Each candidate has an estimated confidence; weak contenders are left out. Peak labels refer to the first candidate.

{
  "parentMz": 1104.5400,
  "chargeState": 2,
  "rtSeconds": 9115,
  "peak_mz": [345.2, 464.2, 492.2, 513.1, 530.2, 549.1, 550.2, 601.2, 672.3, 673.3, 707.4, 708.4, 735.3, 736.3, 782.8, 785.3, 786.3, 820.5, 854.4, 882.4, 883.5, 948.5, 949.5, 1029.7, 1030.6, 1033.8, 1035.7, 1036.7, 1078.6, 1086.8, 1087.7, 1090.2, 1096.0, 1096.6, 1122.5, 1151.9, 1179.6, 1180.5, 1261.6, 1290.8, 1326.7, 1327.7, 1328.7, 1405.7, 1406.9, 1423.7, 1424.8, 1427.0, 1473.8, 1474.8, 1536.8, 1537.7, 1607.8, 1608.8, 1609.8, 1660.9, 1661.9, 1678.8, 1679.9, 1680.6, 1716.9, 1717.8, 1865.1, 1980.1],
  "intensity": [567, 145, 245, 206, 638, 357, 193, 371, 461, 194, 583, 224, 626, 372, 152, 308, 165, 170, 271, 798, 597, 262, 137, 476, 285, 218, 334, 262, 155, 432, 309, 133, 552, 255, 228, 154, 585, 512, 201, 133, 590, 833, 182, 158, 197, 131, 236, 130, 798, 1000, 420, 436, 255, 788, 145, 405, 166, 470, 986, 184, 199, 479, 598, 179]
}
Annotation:
- 530.2: y5
- 601.2: y6 +A
- 672.3: y7 +A
- 785.3: y8 +L
- 948.5: y9 +Y
- 1035.7: y10 +S
- 1122.5: y11 +S
- 1179.6: y12 +G
- 1326.7: y13 +F
- 1473.8: y14 +F
- 1716.9: y16 +GW
- 345.2: b1 +[+229.1629]-D
- 492.2: b2 +F
- 735.3: b4 +GW
- 882.4: b5 +F
- 1029.7: b6 +F
- 1423.7: b10
- 1536.8: b11 +L
- 1607.8: b12 +A
- 1678.8: b13 +A
- 1405.7: b10-H2O
- 464.2: a2
- 707.4: a4
- 854.4: a5
- 1096.0: parent-H2O 2+
- 673.3: y7 13C
- 736.3: b4 13C
- 786.3: y8 13C
- 949.5: y9 13C
- 1030.6: b6 13C
- 1036.7: y10 13C
- 1180.5: y12 13C
- 1537.7: b11 13C
Hits: {"[+229.1629]-DFGWFFGSSYLAAPNGSR": "99%"}
Mods: a TMT 6/10/11-plex tag on the N-terminus
Error: +0.7 ppm
Share of listed intensity explained: 55%
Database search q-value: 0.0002
Organism: Paratrimastix pyriformis
Neutral mass: 2207.065 Da
Order not fixed by the main ion series: G3-W4, P14-R18

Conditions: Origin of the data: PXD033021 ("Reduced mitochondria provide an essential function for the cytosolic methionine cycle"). Organism of origin: Paratrimastix pyriformis. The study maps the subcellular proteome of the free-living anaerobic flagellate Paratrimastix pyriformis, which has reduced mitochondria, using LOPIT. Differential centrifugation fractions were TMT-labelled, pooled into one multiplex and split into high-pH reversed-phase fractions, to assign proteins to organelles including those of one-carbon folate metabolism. Recorded for this sample: material: cells; tmt channels: differential centrifugation subcellular fractions (LOPIT). Proteolysis: trypsin. Fragmentation by CID; spectra measured on Orbitrap Fusion. Fragments were measured at unit resolution, so match them within 0.5 m/z.